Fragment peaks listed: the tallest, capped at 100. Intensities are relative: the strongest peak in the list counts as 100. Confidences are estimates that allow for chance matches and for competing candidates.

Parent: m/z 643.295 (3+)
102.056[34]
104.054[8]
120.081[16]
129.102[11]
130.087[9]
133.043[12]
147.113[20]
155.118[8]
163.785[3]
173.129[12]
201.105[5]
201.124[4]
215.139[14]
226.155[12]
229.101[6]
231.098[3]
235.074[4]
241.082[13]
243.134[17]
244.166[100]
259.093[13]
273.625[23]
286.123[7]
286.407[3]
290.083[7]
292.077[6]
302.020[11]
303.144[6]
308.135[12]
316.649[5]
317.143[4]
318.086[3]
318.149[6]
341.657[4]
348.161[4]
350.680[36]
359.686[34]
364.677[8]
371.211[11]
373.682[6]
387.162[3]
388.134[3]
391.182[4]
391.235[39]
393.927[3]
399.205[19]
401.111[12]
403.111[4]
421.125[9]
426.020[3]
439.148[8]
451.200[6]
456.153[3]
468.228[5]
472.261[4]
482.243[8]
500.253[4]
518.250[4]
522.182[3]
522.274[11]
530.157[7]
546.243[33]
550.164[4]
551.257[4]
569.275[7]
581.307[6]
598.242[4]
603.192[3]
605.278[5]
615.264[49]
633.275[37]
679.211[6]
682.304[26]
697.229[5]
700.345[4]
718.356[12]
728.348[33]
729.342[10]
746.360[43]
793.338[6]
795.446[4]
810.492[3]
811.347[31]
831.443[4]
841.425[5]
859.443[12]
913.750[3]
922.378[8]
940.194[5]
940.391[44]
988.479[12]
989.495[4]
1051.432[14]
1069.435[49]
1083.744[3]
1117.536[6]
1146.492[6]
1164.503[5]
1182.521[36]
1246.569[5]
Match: PMGIM[Oxidation]SILEEEC[Carbamidomethyl]MFPK - 0.99
Mods: oxidation on M5 and carbamidomethylation on C12
Molecular formula: C83H134N18O26S4
Explained intensity: 76%
Bonds covered: 14 of 15
Order not shown by the fragments: P1-M2
Annotation:
* 244.166 = y2
* 1069.435 = y8
* 615.264 = b6-H2O
* 940.391 = y7
* 746.360 = b7
* 391.235 = y3
* 633.275 = b6
* 1182.521 = y9
* 102.056 = immonium E
* 546.243 = b5
* 728.348 = b7-H2O
* 811.347 = y6
* 682.304 = y5
* 147.113 = y1
* 399.205 = b4
* 243.134 = int LE
* 120.081 = immonium F
* 1051.432 = y8-H2O
* 215.139 = int LE-CO
* 259.093 = int EE
* 241.082 = int EE-H2O
* 173.129 = int SI-CO
* 988.479 = b9
* 226.155 = y2-H2O
* 859.443 = b8
* 133.043 = immonium C(cam)
* 522.274 = y4
* 371.211 = a4
* 129.102 = y1-H2O
* 130.087 = y1-NH3
* 421.125 = int EC[Carbamidomethyl]M
* 922.378 = y7-H2O
* 482.243 = b5-CH4SO
* 439.148 = int C[Carbamidomethyl]MF
* 104.054 = immonium M
* 569.275 = b6-CH4SO
* 286.123 = b3
* 290.083 = int EC[Carbamidomethyl]
* 318.149 = int GIM[Oxidation]
* 292.077 = int C[Carbamidomethyl]M
* 229.101 = b2
* 793.338 = y6-H2O
* 1117.536 = b10
* 841.425 = b8-H2O
* 1164.503 = y9-H2O
* 1246.569 = b11
* 605.278 = a6
* 201.105 = a2
* 348.161 = int IM[Oxidation]S
* 403.111 = int EC[Carbamidomethyl]M-H2O
* 235.074 = int M[Oxidation]S
* 201.124 = int SI
* 550.164 = int EEC[Carbamidomethyl]M
* 341.657 = y5^2+
* 518.250 = a5
* 795.446 = b8-CH4SO
* 831.443 = a8
* 231.098 = int EE-CO
* 388.134 = int EEE

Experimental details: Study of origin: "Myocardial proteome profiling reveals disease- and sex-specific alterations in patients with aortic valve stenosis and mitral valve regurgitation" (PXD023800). Species of origin: Homo sapiens. Digest: trypsin. The technique used to fragment the peptides was HCD.